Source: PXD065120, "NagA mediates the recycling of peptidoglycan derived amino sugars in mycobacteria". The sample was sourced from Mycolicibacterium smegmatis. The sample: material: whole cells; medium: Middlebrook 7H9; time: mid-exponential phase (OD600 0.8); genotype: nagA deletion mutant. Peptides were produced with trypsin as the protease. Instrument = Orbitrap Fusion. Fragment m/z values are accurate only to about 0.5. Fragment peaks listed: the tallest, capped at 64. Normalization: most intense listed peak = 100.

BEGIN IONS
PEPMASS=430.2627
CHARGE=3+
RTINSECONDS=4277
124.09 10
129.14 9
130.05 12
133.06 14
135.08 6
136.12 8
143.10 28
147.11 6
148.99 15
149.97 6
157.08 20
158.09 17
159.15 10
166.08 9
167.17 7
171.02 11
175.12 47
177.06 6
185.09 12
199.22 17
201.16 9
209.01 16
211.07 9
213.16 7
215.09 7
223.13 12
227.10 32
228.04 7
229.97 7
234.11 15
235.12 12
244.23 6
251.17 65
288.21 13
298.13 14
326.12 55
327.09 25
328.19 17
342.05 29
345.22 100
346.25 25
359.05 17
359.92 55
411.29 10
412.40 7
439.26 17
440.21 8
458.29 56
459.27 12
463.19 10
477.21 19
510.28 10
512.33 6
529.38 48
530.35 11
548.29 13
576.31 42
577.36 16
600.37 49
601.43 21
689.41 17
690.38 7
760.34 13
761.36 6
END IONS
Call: LHPEVLAALGIR
Confidence: 0.99
Formula: C59H101N17O15; Bonds covered: 9 of 11; Source protein: Cell division control protein Cdc48 (MSMEG_0858, A0QQS4); Protein's organism: Mycolicibacterium smegmatis; Neutral mass: 1287.766 Da
Fragment ions: 157.08 is y1-H2O, 175.12 is y1, 223.13 is a2, 251.17 is b2, 288.21 is y2, 345.22 is y3, 458.29 is y4, 477.21 is b4, 512.33 is y5-NH3, 529.38 is y5, 530.35 is y5 M+1, 548.29 is a5, 576.31 is b5, 577.36 is b5 M+1, 600.37 is y6, 601.43 is y6 M+1, 689.41 is b6, 690.38 is b6 M+1, 760.34 is b7, 761.36 is b7 M+1